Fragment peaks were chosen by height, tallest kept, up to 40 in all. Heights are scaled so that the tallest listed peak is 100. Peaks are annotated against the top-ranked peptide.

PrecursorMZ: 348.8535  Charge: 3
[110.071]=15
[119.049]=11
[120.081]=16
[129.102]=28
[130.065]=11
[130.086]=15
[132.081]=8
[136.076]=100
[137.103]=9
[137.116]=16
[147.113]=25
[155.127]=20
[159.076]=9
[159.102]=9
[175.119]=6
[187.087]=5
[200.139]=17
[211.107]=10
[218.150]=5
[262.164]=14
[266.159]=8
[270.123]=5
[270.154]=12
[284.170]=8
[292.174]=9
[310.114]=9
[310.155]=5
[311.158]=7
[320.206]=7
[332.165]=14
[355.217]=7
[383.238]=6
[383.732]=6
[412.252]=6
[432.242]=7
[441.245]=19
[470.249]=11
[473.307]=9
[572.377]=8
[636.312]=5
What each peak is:
y1 147.113
y5 473.307
y6 572.377
y7++ 355.217
y8++ 383.732
y9++ 441.245
y1-H2O 129.102
y1-NH3 130.086
int N(deam)GH 310.114
imm. H 110.071
imm. Y 136.076
Match: YN(deam)GHVGLGVK
P(correct): 0.99
PTMs: deamidation on N2 | Theoretical neutral mass: 1043.5400 Da | Explained intensity: 46% | Bond coverage: 6 of 9 | Species: Homo sapiens | Measured neutral mass: 1043.539 Da

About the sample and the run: The sample derives from Homo sapiens. Fragmentation = HCD.